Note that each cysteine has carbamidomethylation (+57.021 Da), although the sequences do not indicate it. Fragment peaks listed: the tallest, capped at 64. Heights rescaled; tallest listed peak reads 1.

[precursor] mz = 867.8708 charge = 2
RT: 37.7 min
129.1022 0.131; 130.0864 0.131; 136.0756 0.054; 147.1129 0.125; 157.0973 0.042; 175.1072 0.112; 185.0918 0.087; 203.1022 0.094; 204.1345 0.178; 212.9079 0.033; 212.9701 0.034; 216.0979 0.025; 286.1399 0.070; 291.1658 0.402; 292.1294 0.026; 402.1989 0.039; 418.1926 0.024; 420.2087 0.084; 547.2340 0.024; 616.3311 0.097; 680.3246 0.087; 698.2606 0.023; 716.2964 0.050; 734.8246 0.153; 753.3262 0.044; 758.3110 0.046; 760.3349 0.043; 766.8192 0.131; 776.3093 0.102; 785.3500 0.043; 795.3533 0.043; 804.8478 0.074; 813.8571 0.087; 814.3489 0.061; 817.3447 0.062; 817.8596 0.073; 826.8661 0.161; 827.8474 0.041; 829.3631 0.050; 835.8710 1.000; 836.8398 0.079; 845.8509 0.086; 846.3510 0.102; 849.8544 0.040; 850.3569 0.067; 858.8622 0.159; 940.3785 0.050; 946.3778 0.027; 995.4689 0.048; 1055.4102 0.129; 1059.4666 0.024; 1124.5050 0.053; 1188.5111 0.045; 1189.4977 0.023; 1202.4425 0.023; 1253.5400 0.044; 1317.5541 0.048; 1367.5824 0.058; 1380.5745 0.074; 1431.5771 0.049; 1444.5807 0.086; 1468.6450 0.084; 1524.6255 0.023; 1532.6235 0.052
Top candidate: TTTNEELEDM[Oxidation]LESGK, carrying a sodium ion in place of a proton (+21.982 Da) at an undetermined site (highly likely)
From protein: Syntaxin-1B (Stx1b, P61264); Residues: 158-172; Protein's organism: Mus musculus
Fragment annotation:
y1-H2O 129.1022
y1-NH3 130.0864
y1 147.1129
a2 175.1072
b2-H2O 185.0918
b2 203.1022
y2 204.1345
internal TN 216.0979
b3-H2O 286.1399
y3 291.1658
y4-H2O 402.1989
b4 418.1926
y4 420.2087
b5 547.2340
y6-CH4SO 616.3311
y6 680.3246
y12^2 716.2964
y13-CH4SO^2 734.8246
y13-NH3^2 758.3110
y13^2 766.8192
y14-CH4SO^2 785.3500
y7 795.3533
y14^2 817.3447
prec-CH4SO^2 835.8710
prec-H2O^2 858.8622
b8 940.3785
y8 946.3778
y9-CH4SO 995.4689
b9 1055.4102
y9 1059.4666
y10-CH4SO 1124.5050
y10 1188.5111
b10 1202.4425
y11-CH4SO 1253.5400
y11 1317.5541
y12-CH4SO 1367.5824
b12-CH4SO 1380.5745
y12 1431.5771
b12 1444.5807
y13-CH4SO 1468.6450
b14-CH4SO 1524.6255
y13 1532.6235

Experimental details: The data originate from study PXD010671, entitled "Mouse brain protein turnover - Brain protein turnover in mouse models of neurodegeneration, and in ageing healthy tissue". Organism of origin: Mus musculus. Conditions of this sample: medium: heavy lysine (13C6-lysine) diet. The proteins underwent trypsin digestion. For these measurements the instrument was Q Exactive and fragmentation was done by HCD.